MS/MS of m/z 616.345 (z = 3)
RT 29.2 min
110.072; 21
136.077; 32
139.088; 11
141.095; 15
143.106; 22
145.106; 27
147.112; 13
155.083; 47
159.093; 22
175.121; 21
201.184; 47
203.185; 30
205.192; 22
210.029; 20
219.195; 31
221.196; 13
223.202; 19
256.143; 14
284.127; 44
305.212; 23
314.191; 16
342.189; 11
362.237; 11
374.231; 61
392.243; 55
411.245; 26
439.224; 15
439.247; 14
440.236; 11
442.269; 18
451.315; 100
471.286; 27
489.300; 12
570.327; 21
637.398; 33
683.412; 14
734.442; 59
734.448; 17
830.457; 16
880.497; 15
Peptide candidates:
1. (itraq8)-SPPPFPGEPWK(itraq8) - 0.99
Mods: an iTRAQ 8-plex tag on the N-terminus and an iTRAQ 8-plex tag on K11
Theoretical neutral mass: 1846.0239 Da
Matched intensity: 30%
Neutral mass: 1846.013 Da
Annotation: imm W = 159.093; cleaved tag = 305.212; b1 = 392.243; y1 = 451.315; b2-H2O = 471.286; b2 = 489.300; y2 = 637.398; b4 = 683.412; y3 = 734.448; b5 = 830.457

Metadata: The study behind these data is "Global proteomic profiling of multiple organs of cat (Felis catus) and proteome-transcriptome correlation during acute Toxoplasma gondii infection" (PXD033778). The sample originates from Felis catus. Recorded for this sample: time: 7 days post-infection. The sample was digested using trypsin. Instrument: TripleTOF 5600.